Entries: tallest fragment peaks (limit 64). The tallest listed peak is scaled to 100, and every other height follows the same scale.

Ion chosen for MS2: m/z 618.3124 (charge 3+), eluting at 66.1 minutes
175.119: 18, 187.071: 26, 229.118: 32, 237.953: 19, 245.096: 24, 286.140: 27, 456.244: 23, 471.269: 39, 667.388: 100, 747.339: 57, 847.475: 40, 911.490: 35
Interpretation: GEVLSEQAQPM(+15.99)PVGAAPR
How sure: 90%
Modified residues: oxidation on M11
Molecular formula: C78H129N23O27S
Explained intensity: 83%
Backbone bonds with an ion: 6 of 17
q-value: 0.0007
Neutral mass: 1851.915 Da
Residues whose order the peaks leave open: G1-E2, L4-Q9, P10-M11, P12-V13, G14-P17
Fragment matches: 175.12 -> y1; 187.07 -> b2; 229.12 -> internal EV; 245.10 -> internal PM(+15.99); 286.14 -> b3; 456.24 -> y9(2+); 471.27 -> y5; 667.39 -> y7; 847.48 -> y9-CH4SO; 911.49 -> y9

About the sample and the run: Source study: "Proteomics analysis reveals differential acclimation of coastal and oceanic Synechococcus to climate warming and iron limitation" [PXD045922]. The sample: organism: Synechococcus sp; material: cells; medium: Aquil synthetic seawater. Cleaved with trypsin. Measurements were performed with Q Exactive as the instrument.